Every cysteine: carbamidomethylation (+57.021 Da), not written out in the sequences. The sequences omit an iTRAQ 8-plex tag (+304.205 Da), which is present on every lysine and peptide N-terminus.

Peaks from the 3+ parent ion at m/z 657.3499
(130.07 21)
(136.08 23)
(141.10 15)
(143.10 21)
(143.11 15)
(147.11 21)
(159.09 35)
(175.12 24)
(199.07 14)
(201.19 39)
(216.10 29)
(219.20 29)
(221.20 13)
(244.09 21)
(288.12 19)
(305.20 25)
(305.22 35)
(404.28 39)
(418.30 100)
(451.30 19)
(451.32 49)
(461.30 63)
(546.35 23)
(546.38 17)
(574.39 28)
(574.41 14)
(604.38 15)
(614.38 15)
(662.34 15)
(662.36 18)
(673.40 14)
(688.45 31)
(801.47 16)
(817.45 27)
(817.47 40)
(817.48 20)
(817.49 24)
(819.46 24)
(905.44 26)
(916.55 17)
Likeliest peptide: IWSQFVNESTEGLR
Confidence: probable, 90%
PTMs: only the fixed ones; Monoisotopic mass: 1969.0212 Da; Precursor mass error: +3.4 ppm; Intensity explained: 27%; Bond coverage: 6 of 13; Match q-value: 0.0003; Measured neutral mass: 1969.028 Da
Fragment ions: 159.09: imm W, 175.12: y1, 288.12: int TEG, 418.30: b1, 604.38: b2, 662.34: y6, 673.40: b3-H2O, 801.47: b4-H2O, 819.46: b4, 905.44: y8

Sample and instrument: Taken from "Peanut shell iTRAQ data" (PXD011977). The sample originates from Arachis hypogaea. The sample: run type: fraction series; material: shell; extract: high-pH reversed-phase peptide fraction; itraq channels: mixed treatment conditions. Digest: trypsin. The mass spectrometer was TripleTOF 5600.